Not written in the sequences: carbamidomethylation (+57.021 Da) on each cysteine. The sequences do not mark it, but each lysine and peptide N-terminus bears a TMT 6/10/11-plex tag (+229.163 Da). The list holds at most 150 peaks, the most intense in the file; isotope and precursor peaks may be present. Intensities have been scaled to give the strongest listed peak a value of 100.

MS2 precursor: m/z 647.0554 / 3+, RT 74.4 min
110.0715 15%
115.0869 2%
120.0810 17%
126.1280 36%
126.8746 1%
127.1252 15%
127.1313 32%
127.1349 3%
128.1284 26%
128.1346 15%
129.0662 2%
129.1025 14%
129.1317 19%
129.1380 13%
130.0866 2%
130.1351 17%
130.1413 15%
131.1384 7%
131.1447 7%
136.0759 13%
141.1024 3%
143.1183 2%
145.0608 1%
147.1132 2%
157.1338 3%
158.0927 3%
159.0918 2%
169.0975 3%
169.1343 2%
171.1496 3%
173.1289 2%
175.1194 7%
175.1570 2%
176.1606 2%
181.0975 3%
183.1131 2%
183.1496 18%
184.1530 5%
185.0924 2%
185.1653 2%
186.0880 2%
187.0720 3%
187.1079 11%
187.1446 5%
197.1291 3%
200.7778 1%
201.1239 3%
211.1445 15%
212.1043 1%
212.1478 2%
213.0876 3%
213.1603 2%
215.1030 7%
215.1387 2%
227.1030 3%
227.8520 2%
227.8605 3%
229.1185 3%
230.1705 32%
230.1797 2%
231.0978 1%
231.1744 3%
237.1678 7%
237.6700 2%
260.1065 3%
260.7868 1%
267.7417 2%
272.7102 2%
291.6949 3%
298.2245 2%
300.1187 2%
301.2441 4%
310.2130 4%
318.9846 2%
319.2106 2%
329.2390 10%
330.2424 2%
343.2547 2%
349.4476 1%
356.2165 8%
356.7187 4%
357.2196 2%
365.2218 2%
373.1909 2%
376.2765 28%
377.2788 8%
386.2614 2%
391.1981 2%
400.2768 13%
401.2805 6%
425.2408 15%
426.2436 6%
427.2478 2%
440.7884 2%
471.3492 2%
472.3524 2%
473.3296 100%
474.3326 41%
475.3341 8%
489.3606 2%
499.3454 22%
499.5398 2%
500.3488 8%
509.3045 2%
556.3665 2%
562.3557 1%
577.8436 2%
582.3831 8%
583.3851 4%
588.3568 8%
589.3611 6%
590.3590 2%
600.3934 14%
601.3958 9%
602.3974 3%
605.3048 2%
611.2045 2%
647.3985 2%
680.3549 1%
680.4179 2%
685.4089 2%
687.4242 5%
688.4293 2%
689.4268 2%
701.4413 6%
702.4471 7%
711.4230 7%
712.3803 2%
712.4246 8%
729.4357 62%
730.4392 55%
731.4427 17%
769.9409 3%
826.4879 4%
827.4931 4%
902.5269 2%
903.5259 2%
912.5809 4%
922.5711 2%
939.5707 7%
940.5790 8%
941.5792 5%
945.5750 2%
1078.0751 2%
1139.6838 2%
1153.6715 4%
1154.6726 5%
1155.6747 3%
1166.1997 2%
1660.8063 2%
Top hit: VAVTEPLVDVVDPK
Probability: 0.99
Formula: C83[13C]8H153N17[15N]2O26 | Calculated mass: 1938.1443 Da | Precursor mass error: +0.0 ppm | Intensity explained: 78%
Assigned peaks:
| m/z | ion |
|---|---|
| 376.2765 | y(1) |
| 473.3296 | y(2) |
| 237.1678 | y(2)++ |
| 588.3568 | y(3) |
| 687.4242 | y(4) |
| 329.2390 | b(1) |
| 400.2768 | b(2) |
| 499.3454 | b(3) |
| 600.3934 | b(4) |
| 729.4357 | b(5) |
| 826.4879 | b(6) |
| 939.5707 | b(7) |
| 1153.6715 | b(9) |
| 582.3831 | b(4)-H2O |
| 711.4230 | b(5)-H2O |
| 301.2441 | a(1) |
| 471.3492 | a(3) |
| 701.4413 | a(5) |
| 173.1289 | internal-VT-CO |
| 183.1131 | internal-VT-H2O |
| 183.1496 | internal-PL-CO |
| 185.0924 | internal-DP-CO |
| 185.1653 | internal-LV-CO |
| 187.1079 | internal-VD-CO |
| 201.1239 | internal-VT |
| 211.1445 | internal-PL |
| 213.0876 | internal-DP |
| 213.1603 | internal-LV |
| 215.1030 | internal-VD |
| 227.1030 | internal-EP |
| 231.0978 | internal-TE |
| 310.2130 | internal-PLV |
| 425.2408 | internal-PLVD |
| 230.1705 | intact tag |
| 126.1280 | reporter |
| 127.1252 | reporter |
| 127.1313 | reporter |
| 127.1349 | reporter |
| 128.1284 | reporter |
| 128.1346 | reporter |
| 129.1317 | reporter |
| 129.1380 | reporter |
| 130.1351 | reporter |
| 130.1413 | reporter |
| 131.1384 | reporter |
| 131.1447 | reporter |
| 184.1530 | internal-PL-CO 13C |
| 212.1478 | internal-PL 13C |
| 231.1744 | intact tag 13C |
| 237.6700 | y(2)++ 13C |
| 330.2424 | b(1) 13C |
| 377.2788 | y(1) 13C |
| 401.2805 | b(2) 13C |
| 426.2436 | internal-PLVD 13C |
| 427.2478 | internal-PLVD 13C2 |
| 474.3326 | y(2) 13C |
| 475.3341 | y(2) 13C2 |
| 500.3488 | b(3) 13C |
| 583.3851 | b(4)-H2O 13C |
| 589.3611 | y(3) 13C |
| 590.3590 | y(3) 13C2 |
| 601.3958 | b(4) 13C |
| 602.3974 | b(4) 13C2 |
| 688.4293 | y(4) 13C |
| 730.4392 | b(5) 13C |
| 731.4427 | b(5) 13C2 |
| 827.4931 | b(6) 13C |
| 940.5790 | b(7) 13C |
| 941.5792 | b(7) 13C2 |
| 1154.6726 | b(9) 13C |
| 1155.6747 | b(9) 13C2 |

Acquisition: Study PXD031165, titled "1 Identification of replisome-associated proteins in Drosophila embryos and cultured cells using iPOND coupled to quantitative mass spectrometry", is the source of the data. Species: Drosophila melanogaster. The peptides result from digestion with trypsin. Fragmented by HCD.